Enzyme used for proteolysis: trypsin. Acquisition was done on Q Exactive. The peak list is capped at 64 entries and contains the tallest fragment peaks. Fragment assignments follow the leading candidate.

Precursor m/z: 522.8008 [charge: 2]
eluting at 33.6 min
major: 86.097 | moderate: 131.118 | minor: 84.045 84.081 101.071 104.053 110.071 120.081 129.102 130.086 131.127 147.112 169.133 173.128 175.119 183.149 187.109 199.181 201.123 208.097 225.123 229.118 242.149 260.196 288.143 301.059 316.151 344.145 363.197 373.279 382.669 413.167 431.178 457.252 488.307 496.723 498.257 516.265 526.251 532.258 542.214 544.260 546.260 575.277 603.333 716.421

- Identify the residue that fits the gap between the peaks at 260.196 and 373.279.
  Difference 113.083, in line with leucine or isoleucine (L/I) (residue mass 113.084).

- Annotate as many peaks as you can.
  147.112 is y1+ | 260.196 is y2+ | 373.279 is y3+ | 488.307 is y4+ | 603.333 is y5+ | 716.421 is y6+ | 242.149 is b2+ | 129.102 is y1-H2O+ | 130.086 is y1-NH3+ | 457.252 is y8-H2O++ | 225.123 is b2-NH3+ | 173.128 is internal-SL-CO | 201.123 is internal-SL | 229.118 is internal-LD | 316.151 is internal-SLD | 344.145 is internal-LDD | 431.178 is internal-SLDD | 84.045 is Q-NH3 immonium | 84.081 is K-NH3 immonium | 86.097 is L/I immonium | 101.071 is Q immonium

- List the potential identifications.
  IQSLDDIIK [almost certain, 99%]